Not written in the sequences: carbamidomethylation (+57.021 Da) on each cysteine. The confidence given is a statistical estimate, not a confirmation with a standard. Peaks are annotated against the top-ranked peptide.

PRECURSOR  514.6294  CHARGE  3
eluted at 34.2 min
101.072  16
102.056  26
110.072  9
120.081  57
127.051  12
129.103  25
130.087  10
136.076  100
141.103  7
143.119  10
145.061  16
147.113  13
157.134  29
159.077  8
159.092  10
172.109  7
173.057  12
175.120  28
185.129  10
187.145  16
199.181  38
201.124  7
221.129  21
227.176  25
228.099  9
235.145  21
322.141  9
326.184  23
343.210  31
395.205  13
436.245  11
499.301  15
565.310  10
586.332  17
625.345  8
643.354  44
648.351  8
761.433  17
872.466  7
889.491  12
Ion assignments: 175.120 y1, 343.210 y3, 172.109 y3(2+), 499.301 y5, 586.332 y6, 643.354 y7, 227.176 b2, 326.184 y3-17, 625.345 y7-18, 199.181 a2
Assignment: LLISSASNLGSGVPAR
Probability: 0.90
Backbone bonds with an ion: 6 of 15
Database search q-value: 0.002
From protein: Ig-like domain-containing protein (F6TED1)
Residues: 76-91
Species: Equus caballus
Order taken from the database: I3-L9, G12-V13, P14-A15

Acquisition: The sample under study is from Equus caballus. Synovial fluid from horses with varying osteoarthritis severity was analysed by label-free proteomics, both native and after ProteoMiner depletion. The study aims to find protein markers that stratify osteoarthritis severity. Recorded for this sample: material: synovial fluid; extract: native (no depletion). Cleaved with trypsin. Measurements were performed with Q Exactive as the instrument.